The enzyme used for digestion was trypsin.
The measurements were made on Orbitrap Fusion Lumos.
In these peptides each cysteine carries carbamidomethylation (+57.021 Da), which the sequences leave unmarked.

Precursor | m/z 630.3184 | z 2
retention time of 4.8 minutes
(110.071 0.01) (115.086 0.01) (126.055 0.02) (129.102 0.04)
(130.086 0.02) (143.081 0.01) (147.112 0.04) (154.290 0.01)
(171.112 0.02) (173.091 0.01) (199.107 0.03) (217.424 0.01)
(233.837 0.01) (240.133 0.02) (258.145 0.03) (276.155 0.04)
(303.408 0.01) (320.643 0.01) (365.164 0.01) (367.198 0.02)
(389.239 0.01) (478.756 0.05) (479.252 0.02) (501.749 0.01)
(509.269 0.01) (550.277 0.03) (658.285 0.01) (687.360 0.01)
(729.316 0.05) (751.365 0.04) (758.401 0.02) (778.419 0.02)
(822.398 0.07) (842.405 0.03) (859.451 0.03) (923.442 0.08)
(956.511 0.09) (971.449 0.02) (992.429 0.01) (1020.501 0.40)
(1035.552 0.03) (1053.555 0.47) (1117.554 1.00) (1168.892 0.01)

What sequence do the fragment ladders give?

The precursor's neutral mass is 1258.622 Da, given m/z 630.3184 and charge 2+.

y ions, from the C-terminus, starting at water plus a proton (19.018):
y1 147.112: +128.094 = K
y2 276.155: +129.043 = E
y3 389.239: +113.084 = L/I
y ion 751.365: +362.126 = an unresolved gap
y ion 822.398: +71.033 = A
y ion 923.442: +101.044 = T
y ion 1020.501: +97.059 = P
y ion 1117.554: +97.053 = P
Delta (MH+ - last y): 142.08 = perhaps A + A

b ladder as read from the N-terminus, with a proton (1.007) as the base:
b2 143.081: +142.074 = perhaps A + A
b3 240.133: +97.052 = P
b ion 509.269: +269.136 = an unresolved gap

The steps fix <142.074>PPTA<362.126>LEK, where a mass stands for residues that they leave open. L stands for leucine or isoleucine, which have the same mass.

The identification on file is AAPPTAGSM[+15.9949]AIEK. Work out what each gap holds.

- AA: calculated 142.074, observed 142.074
- GSM[+15.9949]A: calculated 362.126, observed 362.126
Total: 1258.623 Da calculated, 1258.622 Da from the precursor.

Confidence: 99%
Matched peaks:
115.086	a2+
129.102	y1-H2O+
130.086	y1-NH3+
143.081	b2+
147.112	y1+
171.112	int. PT-CO
173.091	int. TA
199.107	int. PT
240.133	b3+
258.145	y2-H2O+
276.155	y2+
367.198	int. APPT
389.239	y3+
501.749	y10-H2O++
509.269	b6+
550.277	y11-H2O++
687.360	y7-CH4SO+
751.365	y7+
758.401	y8-CH4SO+
822.398	y8+
859.451	y9-CH4SO+
923.442	y9+
1020.501	y10+
1053.555	y11-CH4SO+
1117.554	y11+